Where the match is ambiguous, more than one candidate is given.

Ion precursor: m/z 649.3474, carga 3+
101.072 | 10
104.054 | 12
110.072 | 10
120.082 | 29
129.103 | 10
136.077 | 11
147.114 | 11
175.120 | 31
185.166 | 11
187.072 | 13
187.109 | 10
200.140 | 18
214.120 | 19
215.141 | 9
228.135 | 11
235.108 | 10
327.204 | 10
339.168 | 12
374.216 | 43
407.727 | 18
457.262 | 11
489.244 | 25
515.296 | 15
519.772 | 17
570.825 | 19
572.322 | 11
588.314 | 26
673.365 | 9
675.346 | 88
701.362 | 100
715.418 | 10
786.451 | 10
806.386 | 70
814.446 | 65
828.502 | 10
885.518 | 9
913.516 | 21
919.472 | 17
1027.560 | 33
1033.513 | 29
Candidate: RASTVGEIVNLMSVDAQR 0.99
Modifications: none | Precursor mass error: +7.8 ppm | Matched intensity: 84% | Protein's organism: Homo sapiens | Observed mass: 1945.020 Da | Stretches of unproven order: R1-V5, A16-Q17
Fragment assignments:
101.072 | 10 (imm Q)
104.054 | 12 (imm M)
110.072 | 10 (?)
120.082 | 29 (?)
129.103 | 10 (?)
136.077 | 11 (?)
147.114 | 11 (?)
175.120 | 31 (y1)
185.166 | 11 (?)
187.072 | 13 (GE internal)
187.109 | 10 (SV internal)
200.140 | 18 (NL-28 internal)
214.120 | 19 (VN internal)
215.141 | 9 (?)
228.135 | 11 (NL internal)
235.108 | 10 (?)
327.204 | 10 (IVN internal)
339.168 | 12 (?)
374.216 | 43 (y3)
407.727 | 18 (b8^2+)
457.262 | 11 (b9^2+)
489.244 | 25 (y4)
515.296 | 15 (b5)
519.772 | 17 (?)
570.825 | 19 (b11^2+)
572.322 | 11 (b6)
588.314 | 26 (y5)
673.365 | 9 (a7)
675.346 | 88 (y6)
701.362 | 100 (b7)
715.418 | 10 (?)
786.451 | 10 (a8)
806.386 | 70 (y7)
814.446 | 65 (b8)
828.502 | 10 (?)
885.518 | 9 (a9)
913.516 | 21 (b9)
919.472 | 17 (y8)
1027.560 | 33 (b10)
1033.513 | 29 (y9)

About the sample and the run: Sample organism: Homo sapiens. The sample: method: Q Exactive, LC-MS/MS. The proteins were cleaved with trypsin. Fragmentation was carried out by HCD.